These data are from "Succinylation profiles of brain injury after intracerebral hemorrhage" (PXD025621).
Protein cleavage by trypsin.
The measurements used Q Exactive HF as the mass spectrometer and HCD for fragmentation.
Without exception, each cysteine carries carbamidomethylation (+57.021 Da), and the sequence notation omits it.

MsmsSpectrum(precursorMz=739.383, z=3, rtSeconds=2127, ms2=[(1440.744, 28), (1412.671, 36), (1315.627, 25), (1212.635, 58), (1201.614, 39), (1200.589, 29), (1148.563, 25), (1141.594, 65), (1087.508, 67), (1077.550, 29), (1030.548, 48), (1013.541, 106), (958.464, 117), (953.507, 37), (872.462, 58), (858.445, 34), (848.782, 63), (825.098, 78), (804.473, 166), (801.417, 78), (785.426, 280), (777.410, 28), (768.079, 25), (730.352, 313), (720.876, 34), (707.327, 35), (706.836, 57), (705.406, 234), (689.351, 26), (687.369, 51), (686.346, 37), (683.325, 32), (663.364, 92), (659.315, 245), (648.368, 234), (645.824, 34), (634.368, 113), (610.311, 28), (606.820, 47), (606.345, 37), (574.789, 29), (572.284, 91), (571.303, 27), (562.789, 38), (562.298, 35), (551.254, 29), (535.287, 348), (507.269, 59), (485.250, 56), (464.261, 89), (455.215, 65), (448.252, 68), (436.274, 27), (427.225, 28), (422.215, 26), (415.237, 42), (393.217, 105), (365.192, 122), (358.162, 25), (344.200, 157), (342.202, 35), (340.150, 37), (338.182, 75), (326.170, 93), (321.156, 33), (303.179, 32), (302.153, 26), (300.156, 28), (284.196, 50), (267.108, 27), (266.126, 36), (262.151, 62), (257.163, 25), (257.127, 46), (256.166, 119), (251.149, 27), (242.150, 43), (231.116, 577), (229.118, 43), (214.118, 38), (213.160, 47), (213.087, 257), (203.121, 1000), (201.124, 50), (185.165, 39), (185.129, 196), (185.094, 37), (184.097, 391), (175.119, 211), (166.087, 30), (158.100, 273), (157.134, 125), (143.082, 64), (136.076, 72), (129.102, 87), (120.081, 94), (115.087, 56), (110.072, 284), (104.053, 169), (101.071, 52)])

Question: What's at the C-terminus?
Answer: Arginine, R.

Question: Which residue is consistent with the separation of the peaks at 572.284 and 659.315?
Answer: The interval measures 87.031 and matches serine (S), residue mass 87.032.

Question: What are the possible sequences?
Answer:
1. LNHVAVAVPDLEK(succ)ASSFYR, 99%

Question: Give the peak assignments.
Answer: {"y6": 730.35, "immonium H": 110.07, "y5": 659.32, "b7": 705.41, "y1": 175.12, "b8": 804.47, "b7-H2O 2+": 344.20, "b3": 365.19, "y7": 958.46, "b6": 634.37, "immonium F": 120.08, "int PDL": 326.17, "y4": 572.28, "b4": 464.26, "y2": 338.18, "immonium Y": 136.08, "y8": 1087.51, "int PDLE": 455.22, "y11 2+": 706.84, "y3": 485.25, "int AVA": 242.15, "int DLE-H2O": 340.15, "y11": 1412.67, "y2-NH3": 321.16, "int PDLEK(succ)": 683.33, "y9": 1200.59, "int NHVA": 422.22, "y10": 1315.63, "int DLE": 358.16}

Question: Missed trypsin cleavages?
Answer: None.

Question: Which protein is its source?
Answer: Methylmalonyl-CoA epimerase, mitochondrial (Mcee, Q9D1I5), residues 50 to 68.

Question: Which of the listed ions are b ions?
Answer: b3, b4, b6, b7 and b8.

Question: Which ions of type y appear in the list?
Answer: y1, y2, y3, y4, y5, y6, y7, y8, y9, y10 and y11.